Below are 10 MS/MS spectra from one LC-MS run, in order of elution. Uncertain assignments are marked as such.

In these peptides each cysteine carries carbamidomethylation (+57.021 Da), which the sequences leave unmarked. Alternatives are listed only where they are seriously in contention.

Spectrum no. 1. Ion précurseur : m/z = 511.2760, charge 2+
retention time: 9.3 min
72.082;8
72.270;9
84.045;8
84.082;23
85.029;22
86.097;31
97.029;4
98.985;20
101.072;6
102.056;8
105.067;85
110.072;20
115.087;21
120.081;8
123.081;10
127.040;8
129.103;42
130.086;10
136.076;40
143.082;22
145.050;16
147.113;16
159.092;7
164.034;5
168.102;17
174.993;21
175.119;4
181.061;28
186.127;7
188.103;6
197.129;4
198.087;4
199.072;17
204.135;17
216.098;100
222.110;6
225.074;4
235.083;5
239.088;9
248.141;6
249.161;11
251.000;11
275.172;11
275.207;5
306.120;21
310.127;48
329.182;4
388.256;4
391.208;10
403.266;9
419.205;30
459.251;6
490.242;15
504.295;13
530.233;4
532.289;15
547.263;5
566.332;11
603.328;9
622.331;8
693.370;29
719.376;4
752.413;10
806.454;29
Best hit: SQIAD[-18.0106]HLAGK
Conf.: 85%
Other possibilities: something unlisted (15%)
Share of listed intensity explained: 43% | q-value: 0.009 | Order not fixed by the main ion series: S1-Q2, D5-H6
Interpreted peaks: 84.045 is imm Q-NH3, 84.082 is imm K-NH3, 86.097 is imm L/I, 101.072 is imm Q, 110.072 is imm H, 129.103 is y1-H2O, 130.086 is y1-NH3, 147.113 is y1, 188.103 is a2, 198.087 is b2-H2O, 199.072 is b2-NH3, 204.135 is y2, 216.098 is b2, 275.172 is y3, 306.120 is int AD[-18.0106]H, 329.182 is b3, 388.256 is y4, 419.205 is int IAD[-18.0106]H, 459.251 is y9-NH3 2+, 622.331 is y6, 693.370 is y7, 806.454 is y8

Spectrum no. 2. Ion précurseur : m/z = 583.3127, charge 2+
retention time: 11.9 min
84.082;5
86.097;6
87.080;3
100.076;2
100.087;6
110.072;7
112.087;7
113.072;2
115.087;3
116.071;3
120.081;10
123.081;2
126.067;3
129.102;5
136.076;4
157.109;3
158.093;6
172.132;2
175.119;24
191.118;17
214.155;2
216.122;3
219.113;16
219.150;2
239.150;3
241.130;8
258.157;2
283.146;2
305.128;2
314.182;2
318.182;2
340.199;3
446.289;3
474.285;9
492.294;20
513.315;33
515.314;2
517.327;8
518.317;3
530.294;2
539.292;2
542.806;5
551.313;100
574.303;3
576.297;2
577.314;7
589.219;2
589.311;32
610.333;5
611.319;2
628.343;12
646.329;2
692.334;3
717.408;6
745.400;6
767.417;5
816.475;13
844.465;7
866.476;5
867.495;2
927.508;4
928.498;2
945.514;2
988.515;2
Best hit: AFVRN[+0.9840]GVVM[+15.9949]R
Conf.: 99%
Share of listed intensity explained: 69% | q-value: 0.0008 | Order not fixed by the main ion series: A1-F2
Interpreted peaks: 112.087 is imm R-NH3, 120.081 is imm F, 157.109 is y1-H2O, 158.093 is y1-NH3, 175.119 is y1, 191.118 is a2, 219.113 is b2, 258.157 is y2-CH4SO, 305.128 is y2-NH3, 318.182 is b3, 446.289 is a4, 474.285 is b4, 513.315 is y5-CH4SO, 551.313 is precursor-CH4SO 2+, 574.303 is precursor-H2O 2+, 577.314 is y5, 589.311 is b5, 628.343 is y6-CH4SO, 646.329 is b6, 692.334 is y6, 717.408 is a7, 745.400 is b7, 816.475 is a8, 844.465 is b8, 927.508 is b9-CH4SO

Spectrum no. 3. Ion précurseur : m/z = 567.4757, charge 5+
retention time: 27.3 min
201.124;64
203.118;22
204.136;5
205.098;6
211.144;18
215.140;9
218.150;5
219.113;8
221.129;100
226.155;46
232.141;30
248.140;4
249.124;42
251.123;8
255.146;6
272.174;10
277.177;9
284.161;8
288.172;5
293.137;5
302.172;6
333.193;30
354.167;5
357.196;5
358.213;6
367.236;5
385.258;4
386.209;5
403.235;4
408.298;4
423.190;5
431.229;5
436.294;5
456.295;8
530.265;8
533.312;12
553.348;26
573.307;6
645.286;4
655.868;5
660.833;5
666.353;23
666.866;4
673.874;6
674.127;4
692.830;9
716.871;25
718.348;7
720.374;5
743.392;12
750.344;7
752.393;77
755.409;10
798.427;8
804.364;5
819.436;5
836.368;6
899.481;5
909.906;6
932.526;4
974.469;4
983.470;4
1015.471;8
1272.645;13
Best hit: TVTFMPKPIFGDN[+0.9840]GSGM[+15.9949]HTHQSIWK
Conf.: 90%
Share of listed intensity explained: 25% | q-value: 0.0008 | Order not fixed by the main ion series: T1-V2, F4-I9, G11-D12, G14-H18, H20-Q21, S22-I23, W24-K25
Interpreted peaks: 201.124 is b2, 284.161 is b3-H2O, 302.172 is b3, 333.193 is y2, 357.196 is int MPK, 358.213 is int PIF, 431.229 is b4-H2O, 436.294 is int PKPI, 530.265 is int PIFGD, 533.312 is y4, 573.307 is b10-NH3 2+, 660.833 is y12-CH4SO 2+, 692.830 is y12 2+, 718.348 is y13-CH4SO 2+, 750.344 is y13 2+, 798.427 is y6, 804.364 is y15-CH4SO 2+, 836.368 is y15 2+, 899.481 is y7, 909.906 is y16 2+

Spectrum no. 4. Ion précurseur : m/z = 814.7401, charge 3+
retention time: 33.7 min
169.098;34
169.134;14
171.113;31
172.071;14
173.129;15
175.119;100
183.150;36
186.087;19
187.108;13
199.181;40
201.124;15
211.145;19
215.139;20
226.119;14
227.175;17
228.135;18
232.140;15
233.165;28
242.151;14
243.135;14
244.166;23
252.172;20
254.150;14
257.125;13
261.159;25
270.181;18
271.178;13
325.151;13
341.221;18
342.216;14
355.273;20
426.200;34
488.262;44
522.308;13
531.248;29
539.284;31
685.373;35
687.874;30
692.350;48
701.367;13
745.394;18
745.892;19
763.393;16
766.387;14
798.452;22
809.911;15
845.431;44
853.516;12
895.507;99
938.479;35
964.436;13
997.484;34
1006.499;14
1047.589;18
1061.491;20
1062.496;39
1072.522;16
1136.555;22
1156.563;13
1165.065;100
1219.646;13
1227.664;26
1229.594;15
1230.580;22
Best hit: IGED[-18.0106]GLWAEDRWHPLYYAIR
Conf.: 70%
Other possibilities: IGE[-18.0106]DGLWAEDRWHPLYYAIR (20%); something unlisted (10%)
Interpreted peaks under the best match: 171.113 is b2, 175.119 is y1, 271.178 is y2-NH3, 342.216 is y3-NH3, 522.308 is y4, 685.373 is y5, 687.874 is y10 2+, 745.394 is y11 2+, 745.892 is y11 2+ M+1, 798.452 is y6, 809.911 is y12 2+, 845.431 is y13 2+, 895.507 is y7, 938.479 is y14 2+, 1136.555 is y18 2+, 1156.563 is y19-NH3 2+, 1165.065 is y19 2+

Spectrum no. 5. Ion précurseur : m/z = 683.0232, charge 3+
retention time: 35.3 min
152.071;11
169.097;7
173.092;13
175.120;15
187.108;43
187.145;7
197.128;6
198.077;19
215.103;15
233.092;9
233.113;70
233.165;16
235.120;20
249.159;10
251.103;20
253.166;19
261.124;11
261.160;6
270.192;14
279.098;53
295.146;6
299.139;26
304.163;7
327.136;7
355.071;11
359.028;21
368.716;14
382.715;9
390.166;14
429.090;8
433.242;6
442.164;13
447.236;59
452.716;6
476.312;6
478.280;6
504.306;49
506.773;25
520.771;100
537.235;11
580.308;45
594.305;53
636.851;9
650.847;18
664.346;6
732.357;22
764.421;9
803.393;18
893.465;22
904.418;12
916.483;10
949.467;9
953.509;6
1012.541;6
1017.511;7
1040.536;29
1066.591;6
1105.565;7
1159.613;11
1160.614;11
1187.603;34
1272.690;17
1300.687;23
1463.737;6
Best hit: SM[+15.9949]REIAEAILLAGEIEER selected as M+1
Conf.: 85%
Other possibilities: something unlisted (15%)
Share of listed intensity explained: 12% | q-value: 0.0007 | Order not fixed by the main ion series: S1-A8, G13-E16
Interpreted peaks: 175.120 is y1, 304.163 is y2, 452.716 is b8 2+, 506.773 is y9-NH3 2+, 732.357 is y6, 803.393 is y7, 904.418 is b8, 916.483 is y8, 953.509 is b9-CH4SO, 1012.541 is y9-NH3, 1017.511 is b9, 1066.591 is b10-CH4SO

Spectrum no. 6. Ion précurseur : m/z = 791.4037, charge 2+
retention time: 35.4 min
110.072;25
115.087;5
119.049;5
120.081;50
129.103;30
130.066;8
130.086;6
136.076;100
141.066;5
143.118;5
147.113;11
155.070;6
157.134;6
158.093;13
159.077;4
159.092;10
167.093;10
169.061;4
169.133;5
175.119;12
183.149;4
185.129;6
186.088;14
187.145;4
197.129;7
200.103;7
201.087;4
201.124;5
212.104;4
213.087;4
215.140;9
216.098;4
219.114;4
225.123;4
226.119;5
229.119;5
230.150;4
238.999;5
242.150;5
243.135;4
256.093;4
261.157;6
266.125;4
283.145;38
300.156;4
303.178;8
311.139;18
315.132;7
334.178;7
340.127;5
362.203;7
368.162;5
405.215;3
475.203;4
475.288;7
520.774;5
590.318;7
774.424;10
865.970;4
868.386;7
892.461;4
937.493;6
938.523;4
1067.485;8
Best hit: YFYGLYAIDLTNK selected as M+1
Conf.: 99%
Share of listed intensity explained: 59% | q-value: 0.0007 | Order not fixed by the main ion series: Y1-F2, Y3-L5, A7-I8
Interpreted peaks: 120.081 is imm F, 129.103 is y1-H2O, 130.086 is y1-NH3, 136.076 is imm Y, 147.113 is y1, 157.134 is int AI-CO, 185.129 is int AI, 187.145 is int LT-CO, 197.129 is int LT-H2O, 201.124 is int ID-CO, 215.140 is int LT, 216.098 is int TN, 229.119 is int ID, 261.157 is y2, 283.145 is a2, 300.156 is int AID, 311.139 is b2, 334.178 is int YGL, 362.203 is y3, 368.162 is int FYG, 405.215 is int GLYA, 475.288 is y4, 590.318 is y5, 774.424 is y7, 937.493 is y8

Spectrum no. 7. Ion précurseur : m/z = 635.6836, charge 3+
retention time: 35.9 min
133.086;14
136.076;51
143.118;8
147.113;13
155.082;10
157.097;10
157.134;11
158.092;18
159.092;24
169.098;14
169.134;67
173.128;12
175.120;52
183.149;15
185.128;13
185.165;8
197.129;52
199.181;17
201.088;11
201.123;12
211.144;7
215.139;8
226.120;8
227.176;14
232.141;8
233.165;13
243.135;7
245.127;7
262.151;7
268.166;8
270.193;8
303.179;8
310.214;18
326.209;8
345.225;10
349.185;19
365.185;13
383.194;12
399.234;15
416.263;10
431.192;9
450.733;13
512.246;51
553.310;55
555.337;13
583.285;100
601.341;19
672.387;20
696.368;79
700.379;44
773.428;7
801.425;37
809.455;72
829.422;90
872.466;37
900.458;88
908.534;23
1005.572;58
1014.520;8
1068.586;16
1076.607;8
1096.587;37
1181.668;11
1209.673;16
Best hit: [+27.9949]-RLTPGFEAPVLLAYSSR
Conf.: 80%
Other possibilities: RLT[+27.9949]PGFEAPVLLAYSSR (10%)
Interpreted peaks under the best match: 136.076 is imm Y, 155.082 is int PG, 157.134 is int LA-CO, 158.092 is y1-NH3, 169.098 is int AP, 169.134 is int PV-CO, 175.120 is y1, 185.128 is int LA, 197.129 is int PV, 199.181 is int LL-CO, 201.088 is int EA, 215.139 is int LT, 227.176 is int LL, 245.127 is y2-NH3, 262.151 is y2, 268.166 is int APV, 270.193 is a2, 310.214 is int PVL, 349.185 is y3, 399.234 is b3, 431.192 is int PGFE, 450.733 is b8 2+, 512.246 is y4, 553.310 is b5, 583.285 is y5, 672.387 is a6, 696.368 is y6, 700.379 is b6, 801.425 is a7, 809.455 is y7, 829.422 is b7, 872.466 is a8, 900.458 is b8, 908.534 is y8, 1005.572 is y9, 1068.586 is a10, 1076.607 is y10, 1096.587 is b10, 1181.668 is a11, 1209.673 is b11

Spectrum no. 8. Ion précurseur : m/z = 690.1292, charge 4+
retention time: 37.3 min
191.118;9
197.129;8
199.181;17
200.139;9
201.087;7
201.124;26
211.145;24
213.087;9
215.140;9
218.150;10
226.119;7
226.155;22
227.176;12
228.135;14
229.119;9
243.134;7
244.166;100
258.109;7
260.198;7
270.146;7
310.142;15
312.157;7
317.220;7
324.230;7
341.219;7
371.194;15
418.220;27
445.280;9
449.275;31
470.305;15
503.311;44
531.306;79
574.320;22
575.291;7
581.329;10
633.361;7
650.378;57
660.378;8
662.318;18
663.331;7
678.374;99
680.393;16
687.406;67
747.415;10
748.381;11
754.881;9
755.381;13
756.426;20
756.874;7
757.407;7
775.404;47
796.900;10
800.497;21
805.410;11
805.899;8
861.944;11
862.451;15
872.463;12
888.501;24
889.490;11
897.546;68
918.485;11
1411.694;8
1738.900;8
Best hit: RFNLFPPDYQERPPSLIDTLLPK selected as M+1
Conf.: 60%
Other possibilities: something unlisted (40%)
Interpreted peaks: 226.155 is y2-H2O, 244.166 is y2, 310.142 is int PPD, 324.230 is int LLP, 418.220 is b3, 503.311 is a4, 531.306 is b4, 650.378 is a5, 678.374 is b5

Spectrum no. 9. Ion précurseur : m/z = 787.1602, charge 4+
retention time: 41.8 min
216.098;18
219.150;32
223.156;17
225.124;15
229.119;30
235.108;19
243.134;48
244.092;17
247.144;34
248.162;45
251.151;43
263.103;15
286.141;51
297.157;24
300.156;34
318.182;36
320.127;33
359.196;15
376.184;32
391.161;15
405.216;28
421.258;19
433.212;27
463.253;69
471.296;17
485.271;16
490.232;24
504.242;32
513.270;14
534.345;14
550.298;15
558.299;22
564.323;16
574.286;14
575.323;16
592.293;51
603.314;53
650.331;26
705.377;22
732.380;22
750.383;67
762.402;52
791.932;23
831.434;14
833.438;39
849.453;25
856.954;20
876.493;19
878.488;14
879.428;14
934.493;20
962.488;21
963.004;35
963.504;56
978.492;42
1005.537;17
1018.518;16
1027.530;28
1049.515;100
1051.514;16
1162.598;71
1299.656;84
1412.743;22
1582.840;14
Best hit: VADFGIFVELEGGVEGLIHISEAGLESQTK selected as M+1
Conf.: 99%
Share of listed intensity explained: 84% | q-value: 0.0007 | Order not fixed by the main ion series: V1-D3, G13-E15, G16-L17, S27-Q28, T29-K30
Interpreted peaks: 216.098 is int SQ, 219.150 is int FV-CO, 223.156 is int IH-CO, 225.124 is int EL-H2O, 229.119 is int VE, 235.108 is int DF-CO, 243.134 is int EL, 244.092 is int EGG, 247.144 is int FV, 248.162 is y2, 251.151 is int IH, 263.103 is int DF, 286.141 is b3, 300.156 is int LEG, 318.182 is int FGI, 320.127 is int DFG, 359.196 is y3-NH3, 391.161 is int ADFG, 405.216 is a4, 421.258 is int GLIH, 433.212 is b4, 463.253 is y4, 490.232 is b5, 574.286 is y5-H2O, 575.323 is a6, 592.293 is y5, 603.314 is b6, 650.331 is y12 2+, 705.377 is y6, 732.380 is b7-H2O, 750.383 is b7, 762.402 is y7, 791.932 is y15 2+, 831.434 is b8-H2O, 833.438 is y8, 849.453 is b8, 934.493 is y18 2+, 962.488 is y9, 963.004 is y19 2+, 963.504 is y19 2+ M+1, 978.492 is b9, 1018.518 is y20-H2O 2+, 1027.530 is y20 2+, 1049.515 is y10, 1162.598 is y11, 1299.656 is y12, 1412.743 is y13, 1582.840 is y15

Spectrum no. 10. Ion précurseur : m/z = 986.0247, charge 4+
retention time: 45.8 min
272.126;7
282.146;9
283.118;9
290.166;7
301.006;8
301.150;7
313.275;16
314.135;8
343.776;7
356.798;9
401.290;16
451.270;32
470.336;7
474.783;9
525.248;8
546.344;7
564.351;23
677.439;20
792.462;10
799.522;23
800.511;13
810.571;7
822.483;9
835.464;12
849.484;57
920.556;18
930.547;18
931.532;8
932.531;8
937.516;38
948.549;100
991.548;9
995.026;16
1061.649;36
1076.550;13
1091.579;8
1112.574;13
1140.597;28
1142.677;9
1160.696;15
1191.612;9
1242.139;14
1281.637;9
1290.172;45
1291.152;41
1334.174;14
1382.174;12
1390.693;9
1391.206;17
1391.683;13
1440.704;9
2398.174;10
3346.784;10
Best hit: HTLVLIDGVIVN[+0.9840]SPTTGAYDFGNLTAENIDRIEILR
Conf.: 30%
Other possibilities: something unlisted (70%)
Interpreted peaks: 272.126 is int DGV, 401.290 is y3, 451.270 is b4, 474.783 is b9 2+, 546.344 is b5-H2O, 564.351 is b5, 677.439 is b6, 792.462 is b7, 799.522 is y6, 835.464 is y14 2+, 849.484 is b8, 920.556 is a9, 930.547 is b9-H2O, 937.516 is y16 2+, 948.549 is b9, 995.026 is y17 2+, 1061.649 is b10, 1076.550 is y18 2+, 1140.597 is y20 2+, 1142.677 is b11-H2O, 1160.696 is b11, 1281.637 is y23-NH3 2+, 1290.172 is y23 2+, 1382.174 is y25-H2O 2+, 1391.206 is y25 2+, 1391.683 is b27-H2O 2+, 1440.704 is y26 2+

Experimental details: Sample organism: Nitrospira moscoviensis. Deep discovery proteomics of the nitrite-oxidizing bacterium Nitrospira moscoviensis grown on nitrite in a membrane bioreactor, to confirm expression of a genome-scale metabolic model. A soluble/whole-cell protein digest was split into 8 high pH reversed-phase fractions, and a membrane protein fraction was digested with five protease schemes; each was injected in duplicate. The enzyme used for digestion was trypsin. Recorded on Q Exactive.